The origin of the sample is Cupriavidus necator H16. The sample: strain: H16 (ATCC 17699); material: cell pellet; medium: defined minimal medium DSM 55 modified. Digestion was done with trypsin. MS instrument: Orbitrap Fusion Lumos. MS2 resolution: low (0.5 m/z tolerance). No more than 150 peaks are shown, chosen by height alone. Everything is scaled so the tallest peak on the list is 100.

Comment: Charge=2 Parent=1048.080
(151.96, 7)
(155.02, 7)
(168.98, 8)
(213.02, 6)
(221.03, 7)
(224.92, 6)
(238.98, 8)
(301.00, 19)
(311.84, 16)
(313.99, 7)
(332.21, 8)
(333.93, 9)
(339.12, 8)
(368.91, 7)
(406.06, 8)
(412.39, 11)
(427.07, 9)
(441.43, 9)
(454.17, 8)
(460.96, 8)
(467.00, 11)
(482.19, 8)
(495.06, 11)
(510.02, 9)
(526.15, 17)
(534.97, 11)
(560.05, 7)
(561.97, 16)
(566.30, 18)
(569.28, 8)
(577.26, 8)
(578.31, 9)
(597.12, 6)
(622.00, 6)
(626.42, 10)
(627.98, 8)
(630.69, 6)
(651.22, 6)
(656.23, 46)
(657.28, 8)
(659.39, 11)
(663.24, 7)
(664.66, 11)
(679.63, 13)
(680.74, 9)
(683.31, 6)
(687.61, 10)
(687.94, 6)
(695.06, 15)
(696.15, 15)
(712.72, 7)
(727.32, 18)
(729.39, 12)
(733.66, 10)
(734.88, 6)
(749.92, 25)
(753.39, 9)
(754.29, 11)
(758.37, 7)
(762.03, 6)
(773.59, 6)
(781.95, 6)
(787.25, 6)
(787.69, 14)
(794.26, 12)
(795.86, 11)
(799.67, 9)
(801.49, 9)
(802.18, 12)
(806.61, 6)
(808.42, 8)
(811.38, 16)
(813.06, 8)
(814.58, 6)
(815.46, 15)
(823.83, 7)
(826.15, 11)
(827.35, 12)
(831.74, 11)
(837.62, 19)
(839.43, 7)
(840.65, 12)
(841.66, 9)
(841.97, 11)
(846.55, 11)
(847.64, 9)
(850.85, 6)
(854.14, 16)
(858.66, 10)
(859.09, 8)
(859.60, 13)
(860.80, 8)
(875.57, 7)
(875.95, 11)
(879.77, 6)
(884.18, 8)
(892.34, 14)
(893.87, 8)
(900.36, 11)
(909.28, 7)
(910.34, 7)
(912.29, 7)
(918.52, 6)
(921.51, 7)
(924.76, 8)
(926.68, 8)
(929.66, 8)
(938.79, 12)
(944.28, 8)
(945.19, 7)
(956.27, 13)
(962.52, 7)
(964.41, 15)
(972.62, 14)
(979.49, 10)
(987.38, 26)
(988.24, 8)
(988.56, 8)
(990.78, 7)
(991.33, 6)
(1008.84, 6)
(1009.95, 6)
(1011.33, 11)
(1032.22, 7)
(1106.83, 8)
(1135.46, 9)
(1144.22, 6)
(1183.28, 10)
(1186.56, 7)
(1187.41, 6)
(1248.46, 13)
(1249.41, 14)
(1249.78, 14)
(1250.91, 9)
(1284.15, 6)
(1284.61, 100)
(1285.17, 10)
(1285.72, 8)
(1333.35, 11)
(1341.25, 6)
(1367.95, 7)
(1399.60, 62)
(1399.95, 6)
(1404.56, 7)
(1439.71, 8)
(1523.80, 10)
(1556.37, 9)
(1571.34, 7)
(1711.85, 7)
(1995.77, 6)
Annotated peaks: 656.23 = y6 | 727.32 = y7 +A | 987.38 = y9 +LF | 1284.61 = y12 +PTV | 1399.60 = y13 +D | 696.15 = b7 | 811.38 = b8 +D | 1439.71 = b14 | 794.26 = b8-NH3 | 991.33 = b10-H2O | 657.28 = y6 isotope | 988.24 = y9 isotope
Suggested sequence: VALQGNIDPTVLFAPEAAIR
Certainty: probable
Molecular formula: C95H155N25O28 | Share of listed intensity explained: 20% | Bonds covered: 5 of 19 | Source protein: Uroporphyrinogen decarboxylase (hemE, Q0K5N1) | Observed mass: 2094.145 Da